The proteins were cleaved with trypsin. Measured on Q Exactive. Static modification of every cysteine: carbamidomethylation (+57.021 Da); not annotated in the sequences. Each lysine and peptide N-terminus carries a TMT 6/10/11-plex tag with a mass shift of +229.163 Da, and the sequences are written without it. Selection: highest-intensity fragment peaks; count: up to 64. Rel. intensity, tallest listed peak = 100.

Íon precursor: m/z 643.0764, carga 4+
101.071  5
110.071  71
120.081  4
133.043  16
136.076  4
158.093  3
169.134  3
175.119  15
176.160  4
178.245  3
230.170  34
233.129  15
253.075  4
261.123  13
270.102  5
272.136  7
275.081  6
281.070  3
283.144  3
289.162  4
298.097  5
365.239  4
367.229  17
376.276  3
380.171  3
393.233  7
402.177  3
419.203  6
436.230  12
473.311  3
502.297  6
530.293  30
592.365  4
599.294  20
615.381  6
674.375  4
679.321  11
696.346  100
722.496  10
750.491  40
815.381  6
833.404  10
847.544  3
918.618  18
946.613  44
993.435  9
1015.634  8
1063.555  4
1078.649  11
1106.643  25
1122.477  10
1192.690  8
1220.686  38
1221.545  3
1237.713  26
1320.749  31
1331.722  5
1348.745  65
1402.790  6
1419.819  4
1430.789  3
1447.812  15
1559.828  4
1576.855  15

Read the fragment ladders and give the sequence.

Precursor at m/z 643.0764 and 4+, hence neutral mass 2568.276 Da.

y fragments, read from the C-terminus, starting with one water and one proton (19.018):
y1 175.119: +156.101 = R
y2 289.162: +114.043 = N
y3 436.230: +147.068 = F
y4 599.294: +163.064 = Y
y5 696.346: +97.052 = P
y6 833.404: +137.058 = H
y7 993.435: +160.031 = C(+57.02)
y8 1122.477: +129.042 = E
y9 1221.545: +99.068 = V
Delta mass, final y ion to intact peptide (MH+): 1347.74 = an unresolved gap

Stepping through the b ions from the N-terminus, beginning from a proton (1.007):
b1 393.233: +392.226 = Y with the terminal +229.16
b2 750.491: +357.258 = K(+229.16)
b3 847.544: +97.053 = P
b4 946.613: +99.069 = V
b5 1106.643: +160.030 = C(+57.02)
b6 1220.686: +114.043 = N
b7 1348.745: +128.059 = Q
b8 1447.812: +99.067 = V
b9 1576.855: +129.043 = E

Match = YKPVCNQVECHPYFNR, mass (calc.) = 2568.277 Da.

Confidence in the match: almost certain
Annotated peaks: 101.07 (imm. Q), 110.07 (imm. H), 120.08 (imm. F), 133.04 (imm. C(cam)), 136.08 (imm. Y), 158.09 (y1-NH3), 175.12 (y1), 230.17 (intact tag), 233.13 (int PY-CO), 261.12 (int PY), 270.10 (int CH-CO), 272.14 (y2-NH3), 275.08 (int CN), 289.16 (y2), 298.10 (int CH), 365.24 (a1), 393.23 (b1), 419.20 (y3-NH3), 436.23 (y3), 599.29 (y4), 679.32 (y5-NH3), 696.35 (y5), 722.50 (a2), 750.49 (b2), 833.40 (y6), 847.54 (b3), 918.62 (a4), 946.61 (b4), 993.44 (y7), 1078.65 (a5), 1106.64 (b5), 1122.48 (y8), 1192.69 (a6), 1220.69 (b6), 1221.55 (y9), 1320.75 (a7), 1331.72 (b7-NH3), 1348.75 (b7), 1419.82 (a8), 1430.79 (b8-NH3), 1447.81 (b8), 1559.83 (b9-NH3), 1576.86 (b9)